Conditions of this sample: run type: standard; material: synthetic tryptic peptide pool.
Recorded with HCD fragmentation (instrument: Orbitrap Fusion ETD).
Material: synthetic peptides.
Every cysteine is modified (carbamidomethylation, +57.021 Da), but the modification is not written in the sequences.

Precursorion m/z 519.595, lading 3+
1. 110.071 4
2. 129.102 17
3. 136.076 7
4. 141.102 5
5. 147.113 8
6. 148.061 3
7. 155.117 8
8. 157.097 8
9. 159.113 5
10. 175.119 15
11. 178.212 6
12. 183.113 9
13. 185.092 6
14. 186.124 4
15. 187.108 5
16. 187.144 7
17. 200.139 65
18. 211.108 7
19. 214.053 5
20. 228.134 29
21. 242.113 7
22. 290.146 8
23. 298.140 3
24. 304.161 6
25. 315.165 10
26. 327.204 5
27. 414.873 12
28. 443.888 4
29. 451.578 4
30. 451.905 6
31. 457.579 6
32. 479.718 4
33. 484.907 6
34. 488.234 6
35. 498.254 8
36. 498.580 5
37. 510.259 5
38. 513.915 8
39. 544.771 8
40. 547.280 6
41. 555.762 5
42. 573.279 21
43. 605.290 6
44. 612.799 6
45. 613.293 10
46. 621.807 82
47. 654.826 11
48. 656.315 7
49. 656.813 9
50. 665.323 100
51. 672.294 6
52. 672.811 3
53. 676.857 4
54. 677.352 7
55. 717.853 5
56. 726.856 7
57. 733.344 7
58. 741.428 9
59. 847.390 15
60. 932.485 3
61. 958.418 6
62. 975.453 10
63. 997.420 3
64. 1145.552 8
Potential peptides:
- NISPGLQNGEKEDR	99%
Modified residues: none
Elemental formula: C63H105N21O25
Theoretical neutral mass: 1555.7590 Da
Intensity explained: 70%
Cleavages seen: 10 of 13
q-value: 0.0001
Order taken from the database: N1-I2, G9-E10, K11-E12
Assigned peaks:
m/z 157.097: int. SP-CO
m/z 175.119: y1
m/z 185.092: int. SP
m/z 200.139: a2
m/z 211.108: b2-NH3
m/z 228.134: b2
m/z 242.113: int. SPG
m/z 290.146: y2
m/z 298.140: b3-NH3
m/z 315.165: b3
m/z 414.873: y11+++
m/z 443.888: y12+++
m/z 479.718: y8-NH3++
m/z 488.234: y8++
m/z 513.915: p-NH3+++
m/z 544.771: y9++
m/z 547.280: y4
m/z 573.279: y10++
m/z 612.799: y11-H2O++
m/z 613.293: y11-NH3++
m/z 621.807: y11++
m/z 656.315: y12-H2O++
m/z 656.813: y12-NH3++
m/z 665.323: y12++
m/z 733.344: y6
m/z 847.390: y7
m/z 958.418: y8-NH3
m/z 975.453: y8
m/z 1145.552: y10